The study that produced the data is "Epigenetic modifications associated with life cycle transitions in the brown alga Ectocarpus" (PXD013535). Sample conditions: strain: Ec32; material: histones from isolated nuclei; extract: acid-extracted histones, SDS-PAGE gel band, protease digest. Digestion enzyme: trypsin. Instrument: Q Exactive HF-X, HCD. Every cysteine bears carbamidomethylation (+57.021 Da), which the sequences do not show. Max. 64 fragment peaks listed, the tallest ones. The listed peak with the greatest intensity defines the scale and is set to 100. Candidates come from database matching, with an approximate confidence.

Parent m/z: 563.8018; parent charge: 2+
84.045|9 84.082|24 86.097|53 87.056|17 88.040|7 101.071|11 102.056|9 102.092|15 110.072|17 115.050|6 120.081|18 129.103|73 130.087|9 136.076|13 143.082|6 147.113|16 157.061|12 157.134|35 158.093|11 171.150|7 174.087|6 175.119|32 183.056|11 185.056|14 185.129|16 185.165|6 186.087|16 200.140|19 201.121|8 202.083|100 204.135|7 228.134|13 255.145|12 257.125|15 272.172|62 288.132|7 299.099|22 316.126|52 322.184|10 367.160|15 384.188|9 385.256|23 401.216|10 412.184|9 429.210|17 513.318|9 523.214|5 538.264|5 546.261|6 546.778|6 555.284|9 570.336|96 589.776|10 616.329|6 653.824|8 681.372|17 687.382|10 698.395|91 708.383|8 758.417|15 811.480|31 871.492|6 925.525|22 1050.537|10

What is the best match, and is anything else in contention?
{"SNNLQGQLPR": 0.99}

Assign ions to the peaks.
175.119 (y1); 272.172 (y2); 385.256 (y3); 513.318 (y4); 570.336 (y5); 698.395 (y6); 811.480 (y7); 925.525 (y8); 202.083 (b2); 316.126 (b3); 429.210 (b4); 158.093 (y1-NH3); 255.145 (y2-NH3); 681.372 (y6-NH3); 185.056 (b2-NH3); 299.099 (b3-NH3); 412.184 (b4-NH3); 174.087 (a2); 288.132 (a3); 401.216 (a4); 555.284 (precursor-NH3(2+)); 186.087 (int(QG)); 200.140 (int(NL-CO)); 228.134 (int(NL)); 84.045 (Imm-Q-NH3); 86.097 (Imm-L/I); 87.056 (Imm-N); 101.071 (Imm-Q)

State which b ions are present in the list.
b2, b3 and b4.

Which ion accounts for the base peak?
You are looking at b2 at m/z 202.083, which corresponds to the first 2 residues (SN), charge 1+.

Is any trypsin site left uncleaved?
No, none.

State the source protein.
Leucine Rich Repeat Protein Kinase (LRR-PK, D7FM46), residues 520 to 529.